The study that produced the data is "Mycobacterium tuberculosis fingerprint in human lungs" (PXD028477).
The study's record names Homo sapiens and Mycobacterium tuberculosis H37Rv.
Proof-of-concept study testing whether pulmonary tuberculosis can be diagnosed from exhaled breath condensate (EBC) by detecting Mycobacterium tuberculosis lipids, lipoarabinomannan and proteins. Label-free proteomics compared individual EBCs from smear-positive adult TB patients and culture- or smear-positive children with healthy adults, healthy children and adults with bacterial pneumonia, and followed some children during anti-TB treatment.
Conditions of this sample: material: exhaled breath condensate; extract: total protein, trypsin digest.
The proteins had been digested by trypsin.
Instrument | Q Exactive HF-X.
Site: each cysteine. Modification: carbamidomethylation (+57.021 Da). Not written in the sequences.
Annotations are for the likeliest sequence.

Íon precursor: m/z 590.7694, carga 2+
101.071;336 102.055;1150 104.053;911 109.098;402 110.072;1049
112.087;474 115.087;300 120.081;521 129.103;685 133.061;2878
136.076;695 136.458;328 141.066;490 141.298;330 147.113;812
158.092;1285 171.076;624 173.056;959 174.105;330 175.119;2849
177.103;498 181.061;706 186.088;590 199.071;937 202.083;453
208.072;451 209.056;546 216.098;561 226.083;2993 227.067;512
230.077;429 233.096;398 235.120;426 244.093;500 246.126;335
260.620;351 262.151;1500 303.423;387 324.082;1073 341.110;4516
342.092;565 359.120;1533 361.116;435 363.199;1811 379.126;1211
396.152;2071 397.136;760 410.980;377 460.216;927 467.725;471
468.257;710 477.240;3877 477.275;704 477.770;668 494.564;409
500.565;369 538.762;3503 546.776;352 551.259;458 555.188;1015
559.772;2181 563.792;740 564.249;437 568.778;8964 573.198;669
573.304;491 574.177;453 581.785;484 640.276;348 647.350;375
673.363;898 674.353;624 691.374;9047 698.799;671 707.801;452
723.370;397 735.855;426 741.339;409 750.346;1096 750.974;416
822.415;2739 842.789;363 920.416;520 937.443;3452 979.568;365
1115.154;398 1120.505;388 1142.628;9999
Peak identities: a1 (102.06), imm. M (104.05), imm. R-NH3 (112.09), y1-NH3 (158.09), y1 (175.12), int. ND-CO (202.08), a2 (216.10), b2-H2O (226.08), b2-NH3 (227.07), int. ND (230.08), int. MT (233.10), b2 (244.09), y2 (262.15), b3-H2O (341.11), b3-NH3 (342.09), b3 (359.12), int. NDM (361.12), y3 (363.20), y4-NH3 (460.22), y4 (477.24), b5-H2O (573.20), y5-NH3 (573.30), b5-NH3 (574.18), y6-H2O (673.36), y6-NH3 (674.35), y6 (691.37), y7 (822.42), y8-NH3 (920.42), y8 (937.44)
Likeliest peptide: ENDMTLNTSR
Certainty: 99%
Modifications: none; Monoisotopic mass: 1179.5190 Da; Intensity explained: 44%; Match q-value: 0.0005; Measured neutral mass: 1179.524 Da